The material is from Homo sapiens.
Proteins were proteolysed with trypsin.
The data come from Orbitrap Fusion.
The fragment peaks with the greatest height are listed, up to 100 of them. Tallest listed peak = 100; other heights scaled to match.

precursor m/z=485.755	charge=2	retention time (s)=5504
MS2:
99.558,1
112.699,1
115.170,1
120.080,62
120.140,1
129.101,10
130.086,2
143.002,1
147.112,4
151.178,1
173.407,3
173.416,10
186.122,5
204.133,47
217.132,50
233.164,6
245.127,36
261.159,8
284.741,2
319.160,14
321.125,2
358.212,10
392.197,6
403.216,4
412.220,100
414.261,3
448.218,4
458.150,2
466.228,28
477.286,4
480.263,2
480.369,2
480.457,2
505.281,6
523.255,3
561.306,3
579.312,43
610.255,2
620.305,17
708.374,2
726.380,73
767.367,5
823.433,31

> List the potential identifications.
FPFLFN(deam)GK
Match confidence: 0.99

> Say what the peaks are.
immonium F (120.08); y_1-H2O (129.10); y_1-NH3 (130.09); y_1 (147.11); y_2-H2O (186.12); y_2 (204.13); a_2 (217.13); int(FL-CO) (233.16); b_2 (245.13); int(FL) (261.16); y_3 (319.16); int(PFL) (358.21); b_3 (392.20); y_7²⁺ (412.22); y_4-H2O (448.22); y_4 (466.23); a_4 (477.29); b_4 (505.28); int(FLFN(deam)) (523.26); y_5 (579.31); int(PFLFN(deam)) (620.31); y_6 (726.38); b_6 (767.37); y_7 (823.43)

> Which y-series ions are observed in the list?
y1, y2, y3, y4, y5, y6 and y7.

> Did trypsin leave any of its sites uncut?
No missed cleavages.

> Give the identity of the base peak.
At m/z 412.220: y_7²⁺, corresponding to the last 7 residues (PFLFNGK), charge 2+.

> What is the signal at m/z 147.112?
The signal at m/z 147.112 corresponds to y_1, namely the last residue (K), charge 1+.